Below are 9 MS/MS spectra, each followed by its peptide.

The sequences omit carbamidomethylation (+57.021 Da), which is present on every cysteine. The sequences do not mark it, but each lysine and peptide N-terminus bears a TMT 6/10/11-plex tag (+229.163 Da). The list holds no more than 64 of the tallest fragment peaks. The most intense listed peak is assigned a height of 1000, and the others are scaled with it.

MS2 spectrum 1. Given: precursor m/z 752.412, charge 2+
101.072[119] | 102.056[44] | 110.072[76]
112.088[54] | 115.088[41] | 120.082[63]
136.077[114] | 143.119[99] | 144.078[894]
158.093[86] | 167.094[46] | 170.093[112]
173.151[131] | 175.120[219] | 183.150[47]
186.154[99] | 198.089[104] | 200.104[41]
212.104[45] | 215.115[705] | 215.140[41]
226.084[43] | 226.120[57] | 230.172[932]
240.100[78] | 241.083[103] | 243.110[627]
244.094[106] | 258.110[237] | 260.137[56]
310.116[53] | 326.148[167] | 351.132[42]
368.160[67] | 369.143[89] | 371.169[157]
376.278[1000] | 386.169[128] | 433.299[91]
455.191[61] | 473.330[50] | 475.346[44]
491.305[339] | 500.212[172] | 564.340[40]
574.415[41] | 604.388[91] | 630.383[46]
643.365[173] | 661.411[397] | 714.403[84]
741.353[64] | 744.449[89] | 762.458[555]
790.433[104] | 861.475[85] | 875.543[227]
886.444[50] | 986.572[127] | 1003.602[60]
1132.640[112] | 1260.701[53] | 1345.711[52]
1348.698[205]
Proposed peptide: GLQDAPEMGK (strong, 90%)
PTMs: only the fixed ones | Cleavages seen: 5 of 9 | Protein: Histidine phosphatase family protein (H16_B0210, Q0K4R3)
Fragment ions:
  101.07 Q immonium
  102.06 E immonium
  230.17 intact tag
  376.28 y1
  433.30 y2
  564.34 y3
  643.37 b4
  714.40 b5
  790.43 y5
  861.48 y6

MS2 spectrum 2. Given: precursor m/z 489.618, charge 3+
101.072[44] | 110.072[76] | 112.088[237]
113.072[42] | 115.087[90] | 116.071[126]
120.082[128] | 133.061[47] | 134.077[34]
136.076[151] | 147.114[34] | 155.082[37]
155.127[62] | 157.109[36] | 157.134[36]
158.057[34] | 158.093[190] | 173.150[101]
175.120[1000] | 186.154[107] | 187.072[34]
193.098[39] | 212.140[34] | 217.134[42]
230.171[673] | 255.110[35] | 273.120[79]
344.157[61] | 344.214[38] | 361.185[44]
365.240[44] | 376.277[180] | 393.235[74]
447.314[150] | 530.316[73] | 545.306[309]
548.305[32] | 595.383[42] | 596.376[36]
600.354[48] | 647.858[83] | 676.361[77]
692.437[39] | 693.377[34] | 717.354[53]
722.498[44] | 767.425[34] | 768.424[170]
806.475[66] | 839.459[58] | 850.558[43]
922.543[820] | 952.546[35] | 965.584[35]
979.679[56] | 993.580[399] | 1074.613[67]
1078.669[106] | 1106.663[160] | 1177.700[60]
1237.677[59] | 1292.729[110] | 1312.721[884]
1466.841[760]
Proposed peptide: YKGDAIADR (very strong, 99%)
PTMs: only the fixed ones | Cleavages seen: 7 of 8 | Protein: Lytic transglycosylase domain-containing protein (H16_A0250, Q0KF19)
Fragment ions:
  112.09 R-NH3 immonium
  136.08 Y immonium
  157.11 y1-H2O
  158.09 y1-NH3
  175.12 y1
  187.07 internal-DA
  230.17 intact tag
  273.12 y2-NH3
  344.16 y3-NH3
  361.19 y3
  365.24 a1
  393.24 b1
  530.32 internal-KGD
  545.31 y5
  717.35 y7
  722.50 a2
  922.54 b4
  965.58 a5
  993.58 b5
  1074.61 y8
  1078.67 a6
  1106.66 b6
  1177.70 b7
  1292.73 b8
  1466.84 precursor

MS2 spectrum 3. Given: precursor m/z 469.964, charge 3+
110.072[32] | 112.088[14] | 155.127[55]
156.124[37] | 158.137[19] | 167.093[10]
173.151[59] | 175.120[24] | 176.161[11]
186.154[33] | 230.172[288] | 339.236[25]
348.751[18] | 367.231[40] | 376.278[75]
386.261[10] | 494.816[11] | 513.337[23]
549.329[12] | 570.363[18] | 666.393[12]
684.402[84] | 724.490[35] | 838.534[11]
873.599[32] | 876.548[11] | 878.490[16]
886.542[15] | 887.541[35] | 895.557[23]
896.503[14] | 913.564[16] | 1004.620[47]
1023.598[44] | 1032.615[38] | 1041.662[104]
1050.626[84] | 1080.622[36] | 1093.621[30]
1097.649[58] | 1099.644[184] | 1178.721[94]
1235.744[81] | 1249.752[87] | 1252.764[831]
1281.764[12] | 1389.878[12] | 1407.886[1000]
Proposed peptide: HKGGGHK (strong, 90%)
PTMs: only the fixed ones | Cleavages seen: 5 of 6 | Protein: Large ribosomal subunit protein uL2 (rplB, Q0K622)
Fragment ions:
  110.07 H immonium
  230.17 intact tag
  339.24 a1
  367.23 b1
  376.28 y1
  513.34 y2
  570.36 y3
  684.40 y5
  724.49 b2
  838.53 b4
  895.56 b5
  1004.62 a6
  1032.62 b6
  1041.66 y6
  1407.89 precursor

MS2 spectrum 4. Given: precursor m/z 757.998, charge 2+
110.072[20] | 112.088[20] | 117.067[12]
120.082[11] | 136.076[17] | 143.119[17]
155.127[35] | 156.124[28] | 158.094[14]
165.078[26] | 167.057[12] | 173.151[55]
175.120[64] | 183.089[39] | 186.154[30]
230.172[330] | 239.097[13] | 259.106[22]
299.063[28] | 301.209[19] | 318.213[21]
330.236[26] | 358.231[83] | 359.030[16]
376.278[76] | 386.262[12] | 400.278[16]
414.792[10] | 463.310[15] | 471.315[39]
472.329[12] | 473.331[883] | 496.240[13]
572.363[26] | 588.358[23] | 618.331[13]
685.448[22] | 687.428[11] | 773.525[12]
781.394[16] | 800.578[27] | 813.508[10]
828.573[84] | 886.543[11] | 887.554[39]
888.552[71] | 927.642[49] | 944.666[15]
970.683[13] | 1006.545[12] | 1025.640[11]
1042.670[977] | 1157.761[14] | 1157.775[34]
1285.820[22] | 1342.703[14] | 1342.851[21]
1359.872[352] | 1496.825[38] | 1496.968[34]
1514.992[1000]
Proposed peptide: QLKVDPK (very strong, 99%)
PTMs: only the fixed ones | Cleavages seen: 6 of 6 | Protein: OmpA family protein (H16_A0788, Q0KDI6)
Fragment ions:
  230.17 intact tag
  330.24 a1
  358.23 b1
  376.28 y1
  471.32 b2
  473.33 y2
  572.36 internal-KVD
  588.36 y3
  685.45 internal-LKVD
  687.43 y4
  800.58 a3
  828.57 b3
  927.64 b4
  1025.64 b5-NH3
  1042.67 b5
  1157.76 y6
  1514.99 precursor

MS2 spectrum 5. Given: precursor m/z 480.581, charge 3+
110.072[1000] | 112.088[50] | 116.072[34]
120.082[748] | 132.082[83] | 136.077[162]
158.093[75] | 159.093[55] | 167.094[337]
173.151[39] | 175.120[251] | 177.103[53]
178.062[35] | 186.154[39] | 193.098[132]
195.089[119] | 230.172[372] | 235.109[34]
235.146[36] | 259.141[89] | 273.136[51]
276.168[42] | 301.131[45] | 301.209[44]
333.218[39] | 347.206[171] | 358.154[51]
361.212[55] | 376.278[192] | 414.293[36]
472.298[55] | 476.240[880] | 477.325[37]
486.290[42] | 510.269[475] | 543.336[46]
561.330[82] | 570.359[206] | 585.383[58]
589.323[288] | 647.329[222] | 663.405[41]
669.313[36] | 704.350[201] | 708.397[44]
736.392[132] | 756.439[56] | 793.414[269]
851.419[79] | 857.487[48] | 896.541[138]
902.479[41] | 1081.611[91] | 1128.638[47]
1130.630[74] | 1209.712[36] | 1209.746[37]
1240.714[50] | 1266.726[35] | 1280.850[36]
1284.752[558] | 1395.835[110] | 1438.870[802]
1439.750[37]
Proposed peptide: MDIFGHYATR (very strong, 99%)
PTMs: only the fixed ones | Cleavages seen: 9 of 9 | Protein: Serine protein kinase (prkA, Q0K3C7)
Fragment ions:
  110.07 H immonium
  112.09 R-NH3 immonium
  120.08 F immonium
  136.08 Y immonium
  158.09 y1-NH3
  167.09 internal-GH-CO
  175.12 y1
  195.09 internal-GH
  230.17 intact tag
  235.11 internal-YA
  259.14 y2-NH3
  273.14 internal-HY-CO
  276.17 y2
  301.13 internal-HY
  333.22 a1
  347.21 y3
  358.15 internal-GHY
  361.21 b1
  476.24 b2
  510.27 y4
  561.33 a3
  589.32 b3
  647.33 y5
  704.35 y6
  708.40 a4
  736.39 b4
  793.41 b5
  851.42 y7

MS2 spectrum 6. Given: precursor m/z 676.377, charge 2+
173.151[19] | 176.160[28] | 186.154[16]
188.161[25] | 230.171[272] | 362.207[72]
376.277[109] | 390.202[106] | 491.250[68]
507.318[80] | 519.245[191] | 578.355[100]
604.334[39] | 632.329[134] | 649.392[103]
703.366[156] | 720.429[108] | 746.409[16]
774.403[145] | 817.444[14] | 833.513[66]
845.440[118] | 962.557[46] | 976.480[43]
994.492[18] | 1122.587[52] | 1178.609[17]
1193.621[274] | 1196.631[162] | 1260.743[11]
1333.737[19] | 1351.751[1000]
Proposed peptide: CELAAAMK (very strong, 99%)
PTMs: only the fixed ones | Cleavages seen: 7 of 7 | Protein: Lysozyme C (LYZ, P00698)
Fragment ions:
  230.17 intact tag
  362.21 a1
  376.28 y1
  390.20 b1
  491.25 a2
  507.32 y2
  519.25 b2
  578.36 y3
  604.33 a3
  632.33 b3
  649.39 y4
  703.37 b4
  720.43 y5
  746.41 a5
  774.40 b5
  817.44 a6
  833.51 y6
  845.44 b6
  962.56 y7
  976.48 b7
  1351.75 precursor

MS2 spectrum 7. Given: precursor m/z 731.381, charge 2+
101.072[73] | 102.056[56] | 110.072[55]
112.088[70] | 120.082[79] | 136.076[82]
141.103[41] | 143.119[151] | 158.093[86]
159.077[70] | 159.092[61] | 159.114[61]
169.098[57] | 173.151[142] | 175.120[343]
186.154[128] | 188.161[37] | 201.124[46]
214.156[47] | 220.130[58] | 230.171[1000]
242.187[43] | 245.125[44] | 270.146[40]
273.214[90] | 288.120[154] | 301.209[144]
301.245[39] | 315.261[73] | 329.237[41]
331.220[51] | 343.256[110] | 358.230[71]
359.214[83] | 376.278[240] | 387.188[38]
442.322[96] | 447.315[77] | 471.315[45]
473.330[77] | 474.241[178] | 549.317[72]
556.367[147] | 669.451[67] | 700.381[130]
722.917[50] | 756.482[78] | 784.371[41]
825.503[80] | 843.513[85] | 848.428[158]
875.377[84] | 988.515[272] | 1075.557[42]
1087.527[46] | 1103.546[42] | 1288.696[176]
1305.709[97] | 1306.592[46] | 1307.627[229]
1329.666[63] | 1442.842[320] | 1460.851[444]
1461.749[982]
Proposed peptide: EDGPSCLVLSR (strong, 90%)
PTMs: only the fixed ones | Cleavages seen: 5 of 10 | Protein: Transketolase, chromosomal (cbbTC, P21725)
Fragment ions:
  102.06 E immonium
  112.09 R-NH3 immonium
  158.09 y1-NH3
  175.12 y1
  230.17 intact tag
  245.13 y2-NH3
  331.22 a1
  359.21 b1
  474.24 b2
  875.38 b6
  988.52 y9
  1087.53 b8
  1103.55 y10
  1461.75 precursor

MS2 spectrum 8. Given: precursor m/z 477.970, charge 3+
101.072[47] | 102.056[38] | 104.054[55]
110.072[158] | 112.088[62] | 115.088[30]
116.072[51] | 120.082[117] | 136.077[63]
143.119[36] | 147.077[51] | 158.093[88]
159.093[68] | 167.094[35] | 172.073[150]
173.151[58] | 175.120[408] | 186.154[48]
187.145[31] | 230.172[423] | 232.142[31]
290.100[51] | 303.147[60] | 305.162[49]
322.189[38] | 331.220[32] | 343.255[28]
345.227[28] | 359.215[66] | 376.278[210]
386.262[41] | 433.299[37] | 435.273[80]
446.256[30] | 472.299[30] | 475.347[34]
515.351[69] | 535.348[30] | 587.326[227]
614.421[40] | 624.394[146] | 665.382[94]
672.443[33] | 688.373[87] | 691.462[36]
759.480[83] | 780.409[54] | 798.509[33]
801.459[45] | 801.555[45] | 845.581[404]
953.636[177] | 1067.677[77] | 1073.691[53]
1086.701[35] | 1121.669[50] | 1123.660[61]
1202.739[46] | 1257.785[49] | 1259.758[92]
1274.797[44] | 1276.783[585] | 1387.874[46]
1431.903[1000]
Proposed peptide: ELDTLVKR (strong, 95%)
PTMs: only the fixed ones | Cleavages seen: 6 of 7 | Protein: 2-dehydro-3-deoxyphosphooctonate aldolase (kdsA, Q0KCE4)
Fragment ions:
  102.06 E immonium
  112.09 R-NH3 immonium
  158.09 y1-NH3
  175.12 y1
  230.17 intact tag
  331.22 a1
  359.22 b1
  472.30 b2
  515.35 y2-NH3
  587.33 b3
  614.42 y3-NH3
  688.37 b4
  801.46 b5
  845.58 y5
  1073.69 y7
  1257.79 b7
  1431.90 precursor

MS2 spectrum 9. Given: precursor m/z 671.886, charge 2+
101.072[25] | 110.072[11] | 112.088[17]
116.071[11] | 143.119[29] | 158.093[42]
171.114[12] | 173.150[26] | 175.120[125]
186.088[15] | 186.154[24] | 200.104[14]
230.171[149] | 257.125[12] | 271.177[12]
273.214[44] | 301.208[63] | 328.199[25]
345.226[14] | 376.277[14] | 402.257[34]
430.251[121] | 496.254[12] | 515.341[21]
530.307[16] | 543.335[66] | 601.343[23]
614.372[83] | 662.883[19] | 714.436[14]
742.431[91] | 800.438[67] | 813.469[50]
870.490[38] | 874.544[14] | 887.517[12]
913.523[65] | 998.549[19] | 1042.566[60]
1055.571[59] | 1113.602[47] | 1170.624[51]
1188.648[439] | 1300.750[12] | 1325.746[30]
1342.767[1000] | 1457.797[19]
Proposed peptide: AEIAQAGQGIR (very strong, 99%)
PTMs: only the fixed ones | Cleavages seen: 10 of 10 | Protein: D-beta-hydroxybutyrate dehydrogenase (hbdH1, Q9X6U2)
Fragment ions:
  101.07 Q immonium
  112.09 R-NH3 immonium
  158.09 y1-NH3
  175.12 y1
  230.17 intact tag
  257.13 internal-QAG
  271.18 y2-NH3
  273.21 a1
  301.21 b1
  328.20 y3-NH3
  345.23 y3
  402.26 a2
  430.25 b2
  515.34 a3
  530.31 y5
  543.34 b3
  601.34 y6
  614.37 b4
  662.88 precursor-H2O²⁺
  714.44 a5
  742.43 b5
  800.44 y8
  813.47 b6
  870.49 b7
  913.52 y9
  998.55 b8
  1042.57 y10
  1055.57 b9
  1342.77 precursor

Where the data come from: The sample comes from Cupriavidus necator H16. Protease used: trypsin. Tandem mass spectra were obtained on Q Exactive. Fragment m/z values are singly charged equivalents where a charge could be assigned, and as recorded otherwise.